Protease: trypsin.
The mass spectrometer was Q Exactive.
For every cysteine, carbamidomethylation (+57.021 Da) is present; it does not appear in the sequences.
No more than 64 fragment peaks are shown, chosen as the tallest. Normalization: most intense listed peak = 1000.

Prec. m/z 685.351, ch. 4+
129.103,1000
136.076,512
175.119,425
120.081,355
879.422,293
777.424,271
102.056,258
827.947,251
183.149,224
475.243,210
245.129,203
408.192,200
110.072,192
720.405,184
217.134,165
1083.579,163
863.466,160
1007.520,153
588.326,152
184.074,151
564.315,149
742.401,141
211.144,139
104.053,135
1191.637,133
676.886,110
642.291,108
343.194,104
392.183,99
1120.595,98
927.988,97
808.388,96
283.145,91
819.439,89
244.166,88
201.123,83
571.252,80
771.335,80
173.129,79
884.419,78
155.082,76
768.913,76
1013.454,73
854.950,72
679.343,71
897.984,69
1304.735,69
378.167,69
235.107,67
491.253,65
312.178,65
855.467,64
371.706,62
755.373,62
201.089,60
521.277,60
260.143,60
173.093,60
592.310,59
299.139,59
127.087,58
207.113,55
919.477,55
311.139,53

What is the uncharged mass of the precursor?
(m/z − 1.00728) × 4 = 2737.375 Da.

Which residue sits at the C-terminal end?
Arginine, symbol R.

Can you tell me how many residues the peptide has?
23 residues.

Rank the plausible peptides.
IPFYYAEEATNSIRPMLGPLYHR
P(correct): 99%

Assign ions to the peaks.
immonium E (102.056); immonium M (104.053); immonium H (110.072); immonium F (120.081); int GP-CO (127.087); immonium Y (136.076); int GP (155.082); int AT (173.093); int SI-CO (173.129); y1+ (175.119); a2+ (183.149); int AE (201.089); int SI (201.123); int YA-CO (207.113); b2+ (211.144); int PF-CO (217.134); int YA (235.107); int PF (245.129); int FY-CO (283.145); int FY (311.139); y2+ (312.178); y5++ (343.194); y6++ (371.706); int PFY (408.192); y3+ (475.243); b4+ (521.277); int PFYY (571.252); y4+ (588.326); int PFYYA (642.291); y11++ (676.886); y12++ (720.405); y6+ (742.401); b6+ (755.373); y13-NH3++ (768.913); int PFYYAE (771.335); y13++ (777.424); y14-NH3++ (819.439); y14++ (827.947); y15-NH3++ (854.950); y15++ (863.466); b7+ (884.419); y16-NH3++ (919.477); y16++ (927.988); b8+ (1013.454); y9+ (1083.579)

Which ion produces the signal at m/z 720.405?
m/z 720.405 is y12++: the last 12 residues (SIRPMLGPLYHR), charge 2+.

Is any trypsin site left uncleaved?
None.